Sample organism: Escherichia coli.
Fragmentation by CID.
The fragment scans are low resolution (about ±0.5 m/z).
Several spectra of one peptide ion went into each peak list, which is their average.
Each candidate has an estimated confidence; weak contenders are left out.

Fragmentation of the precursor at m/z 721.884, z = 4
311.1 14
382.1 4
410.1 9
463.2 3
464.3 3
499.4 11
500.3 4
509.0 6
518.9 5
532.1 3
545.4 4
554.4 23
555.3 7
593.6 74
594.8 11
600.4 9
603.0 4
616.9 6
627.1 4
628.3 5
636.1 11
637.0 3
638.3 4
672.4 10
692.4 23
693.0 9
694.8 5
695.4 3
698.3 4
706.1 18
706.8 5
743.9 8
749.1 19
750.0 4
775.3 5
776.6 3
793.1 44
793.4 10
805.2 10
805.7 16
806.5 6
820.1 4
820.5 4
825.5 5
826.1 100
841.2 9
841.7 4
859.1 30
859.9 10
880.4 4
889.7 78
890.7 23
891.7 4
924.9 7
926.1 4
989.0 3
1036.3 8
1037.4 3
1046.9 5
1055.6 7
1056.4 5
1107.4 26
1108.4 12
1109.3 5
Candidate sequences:
- Q(pyro)AQVVM(ox)HDQAPALIIAHSTVFEPVRK	very strong
Molecular formula: C129H206N36O37S | Calculated mass: 2883.5065 Da | Matched intensity: 62% | Source protein: Dipeptide-binding protein (dppA, P23847) | Protein positions: 489-514 | Organism: Escherichia coli | Order not fixed by the main ion series: Q1-Q3, V5-M6, H17-V20, P23-K26
Assigned peaks: b3 = 311.1, b4 = 410.1, y4 = 499.4, y4 13C = 500.3, b10²⁺ = 554.4, y16³⁺ = 593.6, y10²⁺ = 600.4, y5 = 628.3, y11²⁺ = 636.1, b13²⁺ = 694.8, y20³⁺ = 743.9, y13²⁺ = 749.1, b7 = 793.4, y14²⁺ = 805.7, y22³⁺ = 826.1, y15²⁺ = 841.2, y23³⁺ = 859.1, y16²⁺ = 889.7, y18²⁺ = 989.0, b9 = 1036.3, b9 13C = 1037.4, b20²⁺ = 1055.6, b10 = 1107.4, b10 13C = 1108.4